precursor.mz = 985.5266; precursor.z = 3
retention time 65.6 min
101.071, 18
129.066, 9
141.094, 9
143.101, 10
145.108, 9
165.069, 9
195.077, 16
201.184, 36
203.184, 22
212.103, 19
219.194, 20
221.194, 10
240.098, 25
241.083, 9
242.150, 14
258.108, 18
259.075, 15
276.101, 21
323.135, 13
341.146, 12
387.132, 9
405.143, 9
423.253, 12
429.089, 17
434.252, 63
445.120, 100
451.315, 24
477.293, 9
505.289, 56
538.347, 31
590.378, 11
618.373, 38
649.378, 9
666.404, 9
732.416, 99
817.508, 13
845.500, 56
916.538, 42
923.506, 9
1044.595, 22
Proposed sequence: (itraq8)-EALNLAQM(ox)QEQTLQLEQQSK(itraq8)
Reliability: confident, 99%
Lower-ranked matches: nothing close
Precursor mass error: -2.0 ppm; Share of listed intensity explained: 63%; Bond coverage: 11 of 19; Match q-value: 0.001; Source protein: ATPase family AAA domain-containing protein 3A (Atad3a, Q3KRE0); Protein positions: 72-91
Ions assigned:
mz,ion
732.416,b4+
434.252,b1+
505.289,b2+
845.500,b5+
916.538,b6+
618.373,b3+
538.347,y2+
240.098,int(QE-H2O)
451.315,y1+
1044.595,b7+
276.101,int(QM(ox))
258.108,int(QE)
101.071,Imm-Q
242.150,int(LQ)
817.508,a5+
590.378,a3+
387.132,int(M(ox)QE-H2O)
923.506,y5+
405.143,int(M(ox)QE)
649.378,y3-NH3+
477.293,a2+
666.404,y3+

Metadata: The sample analysed here came from Rattus rattus. Experimental condition: material: INS-1E insulinoma cells; strain: INS-1E. The protease here was trypsin. Fragmentation was carried out by HCD, with LTQ Orbitrap Velos as the instrument.